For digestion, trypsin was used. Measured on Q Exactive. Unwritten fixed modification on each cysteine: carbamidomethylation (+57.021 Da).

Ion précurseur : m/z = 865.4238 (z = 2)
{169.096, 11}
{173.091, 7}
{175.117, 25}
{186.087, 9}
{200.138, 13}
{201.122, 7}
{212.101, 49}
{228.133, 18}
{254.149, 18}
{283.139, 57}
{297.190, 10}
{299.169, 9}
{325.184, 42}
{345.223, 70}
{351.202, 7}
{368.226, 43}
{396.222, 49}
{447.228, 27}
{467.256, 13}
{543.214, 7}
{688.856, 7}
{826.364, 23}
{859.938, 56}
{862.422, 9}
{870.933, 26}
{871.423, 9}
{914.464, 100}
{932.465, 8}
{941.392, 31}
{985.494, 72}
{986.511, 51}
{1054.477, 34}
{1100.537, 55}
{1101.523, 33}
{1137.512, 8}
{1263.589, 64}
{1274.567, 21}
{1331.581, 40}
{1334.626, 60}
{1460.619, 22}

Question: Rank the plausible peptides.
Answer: APNIAYDAPGTQADGLR (90%)

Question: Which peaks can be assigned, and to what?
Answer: y9 = 914.464; y10 = 985.494; y3 = 345.223; y12 = 1263.589; y13 = 1334.626; b3 = 283.139; y11 = 1100.537; int PN = 212.101; b4 = 396.222; a4 = 368.226; int PNI = 325.184; b11-NH3 = 1054.477; y1 = 175.117; int NI = 228.133; b5 = 467.256; int NI-CO = 200.138; b2 = 169.096; int NIA = 299.169

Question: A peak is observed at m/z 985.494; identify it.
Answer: For m/z 985.494, the assignment is y10: the last 10 residues (APGTQADGLR), charge 1+.

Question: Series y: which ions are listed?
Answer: y1, y3, y9, y10, y11, y12 and y13.

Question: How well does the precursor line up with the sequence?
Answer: A theoretical m/z of 865.4288 puts the error at -5.8 ppm.

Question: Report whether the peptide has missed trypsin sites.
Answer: None present.